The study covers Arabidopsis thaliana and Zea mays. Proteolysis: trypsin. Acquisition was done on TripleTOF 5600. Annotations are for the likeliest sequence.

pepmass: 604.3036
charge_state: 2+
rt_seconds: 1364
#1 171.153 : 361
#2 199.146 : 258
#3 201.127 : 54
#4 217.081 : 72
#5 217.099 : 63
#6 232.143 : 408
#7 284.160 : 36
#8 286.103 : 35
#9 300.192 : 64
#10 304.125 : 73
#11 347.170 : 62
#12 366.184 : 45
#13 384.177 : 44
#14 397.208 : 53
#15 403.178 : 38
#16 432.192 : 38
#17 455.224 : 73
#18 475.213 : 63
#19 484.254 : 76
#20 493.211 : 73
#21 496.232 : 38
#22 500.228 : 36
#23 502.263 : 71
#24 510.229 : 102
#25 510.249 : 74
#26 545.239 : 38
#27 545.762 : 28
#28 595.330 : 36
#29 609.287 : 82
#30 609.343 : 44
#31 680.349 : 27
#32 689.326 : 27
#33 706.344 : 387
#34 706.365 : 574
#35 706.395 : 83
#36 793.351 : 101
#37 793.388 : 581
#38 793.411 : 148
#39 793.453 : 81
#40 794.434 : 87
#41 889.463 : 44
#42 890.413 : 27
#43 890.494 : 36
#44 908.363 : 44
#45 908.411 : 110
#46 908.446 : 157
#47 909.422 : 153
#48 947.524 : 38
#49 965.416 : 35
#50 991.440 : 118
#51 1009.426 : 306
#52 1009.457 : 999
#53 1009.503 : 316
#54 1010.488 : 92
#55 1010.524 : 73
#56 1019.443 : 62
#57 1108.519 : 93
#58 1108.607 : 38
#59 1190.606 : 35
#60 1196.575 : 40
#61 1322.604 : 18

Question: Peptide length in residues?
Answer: The peptide has 11 residues.

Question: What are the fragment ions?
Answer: y2+ at 232.14, y3+ at 347.17, y4+ at 510.23, y5+ at 609.29, y6+ at 706.34, y7+ at 793.39, y7++ at 397.21, y8+ at 908.41, y9+ at 1009.46, y10+ at 1108.52, b2+ at 199.15, b3+ at 300.19, b5+ at 502.26, y4-NH3+ at 493.21, y6-NH3+ at 689.33, y8-H2O+ at 890.41, y9-H2O+ at 991.44, y9-H2O++ at 496.23, y10-H2O++ at 545.76, b5-H2O+ at 484.25, b7-H2O+ at 680.35, a2+ at 171.15, VT internal at 201.13, TD internal at 217.08, SPV internal at 284.16, VTDS internal at 403.18, PVYD internal at 475.21

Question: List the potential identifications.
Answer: VVTDSPVYDGR
Confidence: 99%

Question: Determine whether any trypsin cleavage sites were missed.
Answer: Missed cleavages: none.

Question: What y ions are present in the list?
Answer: y2, y3, y4, y5, y6, y7, y8, y9 and y10.